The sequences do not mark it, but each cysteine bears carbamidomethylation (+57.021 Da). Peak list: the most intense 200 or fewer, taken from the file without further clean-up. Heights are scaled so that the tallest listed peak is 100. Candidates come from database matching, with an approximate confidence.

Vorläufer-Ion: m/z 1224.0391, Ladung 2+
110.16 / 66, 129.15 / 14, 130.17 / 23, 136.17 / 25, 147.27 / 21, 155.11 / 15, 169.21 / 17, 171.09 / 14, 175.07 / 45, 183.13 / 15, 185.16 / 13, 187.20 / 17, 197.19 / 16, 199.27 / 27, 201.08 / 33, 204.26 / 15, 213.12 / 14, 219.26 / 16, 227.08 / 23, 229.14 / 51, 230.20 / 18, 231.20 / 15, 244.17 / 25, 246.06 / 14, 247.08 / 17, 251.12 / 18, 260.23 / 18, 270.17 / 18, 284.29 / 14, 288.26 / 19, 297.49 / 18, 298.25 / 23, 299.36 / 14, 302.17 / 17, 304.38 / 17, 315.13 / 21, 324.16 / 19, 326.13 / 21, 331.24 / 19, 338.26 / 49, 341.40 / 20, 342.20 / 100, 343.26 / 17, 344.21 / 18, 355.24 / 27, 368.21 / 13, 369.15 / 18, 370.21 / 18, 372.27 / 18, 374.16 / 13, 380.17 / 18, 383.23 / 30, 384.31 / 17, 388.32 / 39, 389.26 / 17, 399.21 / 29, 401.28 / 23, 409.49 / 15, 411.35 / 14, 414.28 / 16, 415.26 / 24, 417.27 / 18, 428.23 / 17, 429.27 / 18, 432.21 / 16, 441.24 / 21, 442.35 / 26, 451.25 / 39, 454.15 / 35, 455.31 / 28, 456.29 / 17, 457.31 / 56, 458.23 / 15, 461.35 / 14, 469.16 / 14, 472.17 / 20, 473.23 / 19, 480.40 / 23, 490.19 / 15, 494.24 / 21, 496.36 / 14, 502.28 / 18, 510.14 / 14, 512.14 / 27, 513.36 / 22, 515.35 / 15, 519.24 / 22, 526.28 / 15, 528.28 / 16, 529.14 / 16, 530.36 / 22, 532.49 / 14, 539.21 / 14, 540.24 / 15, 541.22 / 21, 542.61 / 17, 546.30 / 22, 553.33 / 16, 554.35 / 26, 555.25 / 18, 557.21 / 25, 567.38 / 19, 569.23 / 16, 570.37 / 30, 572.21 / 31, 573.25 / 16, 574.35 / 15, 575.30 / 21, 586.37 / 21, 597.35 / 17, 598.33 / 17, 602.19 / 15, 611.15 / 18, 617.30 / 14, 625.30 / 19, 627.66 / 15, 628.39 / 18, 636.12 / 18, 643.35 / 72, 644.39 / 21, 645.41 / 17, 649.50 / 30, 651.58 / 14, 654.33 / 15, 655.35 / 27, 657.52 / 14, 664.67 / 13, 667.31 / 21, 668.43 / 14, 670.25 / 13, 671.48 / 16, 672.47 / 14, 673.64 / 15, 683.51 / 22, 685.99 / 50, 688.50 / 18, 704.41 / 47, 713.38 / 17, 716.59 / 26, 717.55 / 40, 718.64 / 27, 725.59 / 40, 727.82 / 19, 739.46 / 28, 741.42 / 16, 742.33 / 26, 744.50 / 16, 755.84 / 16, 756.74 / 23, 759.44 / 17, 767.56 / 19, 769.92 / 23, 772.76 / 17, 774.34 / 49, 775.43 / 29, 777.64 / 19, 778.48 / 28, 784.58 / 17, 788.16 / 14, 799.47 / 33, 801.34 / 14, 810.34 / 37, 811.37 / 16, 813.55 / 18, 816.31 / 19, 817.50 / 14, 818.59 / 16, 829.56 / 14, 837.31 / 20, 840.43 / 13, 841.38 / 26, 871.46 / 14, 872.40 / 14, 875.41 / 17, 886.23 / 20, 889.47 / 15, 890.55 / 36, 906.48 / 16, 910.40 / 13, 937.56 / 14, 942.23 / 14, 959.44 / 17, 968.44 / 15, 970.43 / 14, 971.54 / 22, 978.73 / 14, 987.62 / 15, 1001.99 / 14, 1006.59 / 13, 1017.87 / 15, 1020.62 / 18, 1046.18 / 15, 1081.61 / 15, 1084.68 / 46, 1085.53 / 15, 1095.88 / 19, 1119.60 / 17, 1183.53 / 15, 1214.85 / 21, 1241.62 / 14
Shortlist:
* IDLLDDEGMDFVNEQM[Oxidation]DIYR: 90%
Modifications: oxidation on M16 | Precursor error: -1.3 ppm | Backbone bonds with an ion: 13 of 19 | Neutral mass: 2446.064 Da | Order taken from the database: I1-D2, D6-G8, M9-F11, M16-D17
Annotated peaks: 342.20 b3+, 229.14 b2+, 338.26 y2+, 1084.68 y8+, 175.07 y1+, 451.25 y3+, 201.08 a2+, 570.37 b5+, 455.31 b4+, 841.38 y6+, 136.17 imm Y, 667.31 b6-H2O+, 713.38 y5+, 1085.53 y8+ isotope, 1183.53 y9+, 970.43 y7+, 871.46 b8+

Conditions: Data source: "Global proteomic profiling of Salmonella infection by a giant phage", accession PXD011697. Experimental condition: organism: Salmonella enterica serovar Typhimurium; material: cells; medium: M9CA medium with glucose. Peptides were produced with trypsin as the protease. Which instrument? Orbitrap Fusion Lumos. Fragment tolerance: 0.5 m/z.